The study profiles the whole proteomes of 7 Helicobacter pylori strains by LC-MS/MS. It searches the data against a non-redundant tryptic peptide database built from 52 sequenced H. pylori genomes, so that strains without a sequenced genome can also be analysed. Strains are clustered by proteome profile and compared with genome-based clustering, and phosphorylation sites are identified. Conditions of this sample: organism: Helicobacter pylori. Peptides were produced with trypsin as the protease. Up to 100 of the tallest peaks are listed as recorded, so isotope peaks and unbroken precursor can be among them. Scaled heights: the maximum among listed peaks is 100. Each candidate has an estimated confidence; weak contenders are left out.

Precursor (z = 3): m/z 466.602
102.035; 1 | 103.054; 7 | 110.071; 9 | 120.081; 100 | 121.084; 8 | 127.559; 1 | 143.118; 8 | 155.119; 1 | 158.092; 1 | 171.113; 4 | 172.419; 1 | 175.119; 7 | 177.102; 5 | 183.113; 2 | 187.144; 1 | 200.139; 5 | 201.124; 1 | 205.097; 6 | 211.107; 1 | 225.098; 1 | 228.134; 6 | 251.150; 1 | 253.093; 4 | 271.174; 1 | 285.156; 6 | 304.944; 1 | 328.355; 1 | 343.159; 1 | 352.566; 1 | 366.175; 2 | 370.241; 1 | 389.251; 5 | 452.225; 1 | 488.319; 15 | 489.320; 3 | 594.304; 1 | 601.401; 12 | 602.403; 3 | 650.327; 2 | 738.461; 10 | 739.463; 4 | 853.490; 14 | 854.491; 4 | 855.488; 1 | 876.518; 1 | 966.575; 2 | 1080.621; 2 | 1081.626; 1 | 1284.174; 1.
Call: FGLNIDHIVTLR
Estimated confidence: confident, 99%
Mods: none
Chemical formula: C64H104N18O17
Monoisotopic mass: 1396.7827 Da
Backbone bonds with an ion: 9 of 11
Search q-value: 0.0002
Protein: Pyridoxine 5'-phosphate synthase (pdxJ, O26102)
Organism: Helicobacter pylori
Neutral mass: 1396.784 Da
Labelled peaks:
mz,ion
175.12,y(1)
389.25,y(3)
488.32,y(4)
601.40,y(5)
738.46,y(6)
853.49,y(7)
966.58,y(8)
1080.62,y(9)
205.10,b(2)
158.09,y(1)-NH3
271.17,y(2)-NH3
177.10,a(2)
143.12,internal GL-CO
171.11,internal GL
183.11,internal VT-H2O
200.14,internal LN-CO
201.12,internal VT
225.10,internal DH-CO
228.13,internal LN
251.15,internal HI
253.09,internal DH
285.16,internal GLN
343.16,internal NID
366.18,internal IDH
110.07,H immonium
120.08,F immonium
121.08,F immonium M+1
489.32,y(4) M+1
602.40,y(5) M+1
739.46,y(6) M+1
854.49,y(7) M+1
855.49,y(7) M+2
1081.63,y(9) M+1